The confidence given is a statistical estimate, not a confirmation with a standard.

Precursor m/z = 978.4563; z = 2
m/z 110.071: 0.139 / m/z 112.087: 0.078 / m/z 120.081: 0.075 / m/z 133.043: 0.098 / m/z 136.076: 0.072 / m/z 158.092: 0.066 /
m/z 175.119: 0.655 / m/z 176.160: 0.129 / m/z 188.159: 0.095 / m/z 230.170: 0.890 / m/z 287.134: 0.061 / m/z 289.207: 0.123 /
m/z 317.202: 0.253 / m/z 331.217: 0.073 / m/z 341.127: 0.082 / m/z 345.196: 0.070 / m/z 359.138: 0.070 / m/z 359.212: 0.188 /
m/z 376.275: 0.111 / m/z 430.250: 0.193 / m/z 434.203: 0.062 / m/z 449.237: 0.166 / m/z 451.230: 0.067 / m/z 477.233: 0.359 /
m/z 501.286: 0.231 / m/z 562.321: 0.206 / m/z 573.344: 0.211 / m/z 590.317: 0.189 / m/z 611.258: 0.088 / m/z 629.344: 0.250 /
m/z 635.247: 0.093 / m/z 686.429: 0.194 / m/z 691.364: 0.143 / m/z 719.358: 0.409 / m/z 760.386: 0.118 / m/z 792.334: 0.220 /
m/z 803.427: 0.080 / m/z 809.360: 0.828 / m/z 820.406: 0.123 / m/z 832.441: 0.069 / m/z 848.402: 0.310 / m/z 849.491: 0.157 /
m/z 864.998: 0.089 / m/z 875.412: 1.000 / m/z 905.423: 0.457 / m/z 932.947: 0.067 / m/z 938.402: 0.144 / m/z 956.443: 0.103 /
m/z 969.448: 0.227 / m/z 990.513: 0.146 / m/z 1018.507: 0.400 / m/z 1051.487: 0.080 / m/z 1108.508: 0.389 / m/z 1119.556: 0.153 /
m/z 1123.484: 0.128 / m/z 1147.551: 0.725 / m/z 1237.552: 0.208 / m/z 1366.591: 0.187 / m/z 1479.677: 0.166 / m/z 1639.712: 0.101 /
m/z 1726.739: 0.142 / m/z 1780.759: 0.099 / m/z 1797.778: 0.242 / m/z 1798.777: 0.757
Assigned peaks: 230.170 tag ion, 809.360 y6, 1147.551 b8, 175.119 y1, 905.423 b6, 719.358 b4, 1018.507 b7, 1108.508 y9, 477.233 b2, 848.402 b5, 317.202 b1, 969.448 precursor-H2O++, 792.334 y6-NH3, 1237.552 y10, 562.321 a3, 590.317 b3, 1366.591 y11, 449.237 a2, 1479.677 y12, 1119.556 a8, 990.513 a7, 938.402 y7, 691.364 a4, 820.406 a5, 289.207 a1, 1639.712 y13, 133.043 imm(C(cam)), 635.247 int PTC(cam)FE, 611.258 y4, 341.127 int PTC(cam)-H2O, 1051.487 y8, 112.087 imm(R-NH3), 120.081 imm(F), 359.138 int PTC(cam), 451.230 y3, 158.092 y1-NH3, 434.203 y3-NH3, 287.134 y2-NH3
Likeliest peptide: (tmt)-SC(cam)LEEGLEPTC(cam)FER
Probability correct: 0.99
Chemical formula: C79[13C]4H131N20[15N]O29S2
Calculated mass: 1954.8968 Da
Error: +0.7 ppm
Share of listed intensity explained: 65%
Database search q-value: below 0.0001
Source protein: Flavin-containing monooxygenase 3 (Fmo3, P97501)
Species: Mus musculus
Precursor neutral mass: 1954.898 Da

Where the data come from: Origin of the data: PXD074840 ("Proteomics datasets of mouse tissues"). Organism(s): Mus musculus. Recorded for this sample: strain: C57BL/6N; sex: male and female mixed in TMT set. Peptides were produced with trypsin as the protease. Instrument used: Orbitrap Exploris 240. Fragmentation used: HCD.